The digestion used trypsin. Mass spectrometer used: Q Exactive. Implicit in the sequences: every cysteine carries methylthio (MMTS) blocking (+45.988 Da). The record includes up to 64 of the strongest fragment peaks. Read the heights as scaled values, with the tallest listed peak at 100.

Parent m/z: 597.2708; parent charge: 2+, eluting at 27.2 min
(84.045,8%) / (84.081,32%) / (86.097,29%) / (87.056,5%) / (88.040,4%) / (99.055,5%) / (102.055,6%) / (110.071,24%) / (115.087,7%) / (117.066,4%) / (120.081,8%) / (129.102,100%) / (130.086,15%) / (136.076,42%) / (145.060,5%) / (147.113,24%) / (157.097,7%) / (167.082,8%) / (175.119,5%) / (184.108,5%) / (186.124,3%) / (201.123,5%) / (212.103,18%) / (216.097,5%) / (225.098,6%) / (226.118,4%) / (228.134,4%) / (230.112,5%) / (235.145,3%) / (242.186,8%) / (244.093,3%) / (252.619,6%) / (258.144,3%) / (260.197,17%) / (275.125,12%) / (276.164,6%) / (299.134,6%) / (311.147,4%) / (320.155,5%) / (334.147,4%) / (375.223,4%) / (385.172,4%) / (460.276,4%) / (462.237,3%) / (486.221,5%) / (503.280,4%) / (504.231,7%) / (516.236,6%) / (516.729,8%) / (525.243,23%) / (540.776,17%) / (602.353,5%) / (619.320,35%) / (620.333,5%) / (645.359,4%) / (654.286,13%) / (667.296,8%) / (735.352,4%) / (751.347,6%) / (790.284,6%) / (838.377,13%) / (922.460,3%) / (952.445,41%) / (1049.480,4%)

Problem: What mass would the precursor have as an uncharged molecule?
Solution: The calculation (m/z − 1.00728) × 2 returns 1192.527 Da.

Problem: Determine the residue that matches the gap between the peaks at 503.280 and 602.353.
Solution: Peak-to-peak difference 99.073; matches valine (V), residue mass 99.068.

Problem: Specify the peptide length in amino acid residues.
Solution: 11 residues in total.

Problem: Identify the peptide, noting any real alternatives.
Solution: GSPNSCVQDIK
Estimated probability: 99%

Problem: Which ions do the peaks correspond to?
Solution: {"imm Q-17": 84.05, "imm K-17": 84.08, "imm L/I": 86.10, "imm N": 87.06, "imm D": 88.04, "a2": 117.07, "y1-18": 129.10, "y1-17": 130.09, "b2": 145.06, "y1": 147.11, "y2-18": 242.19, "y2": 260.20, "int. SPN": 299.13, "y3": 375.22, "y4": 503.28, "y9-18^2": 516.24, "y9-17^2": 516.73, "y9^2": 525.24, "y5": 602.35, "y6": 751.35, "y7": 838.38, "y9": 1049.48}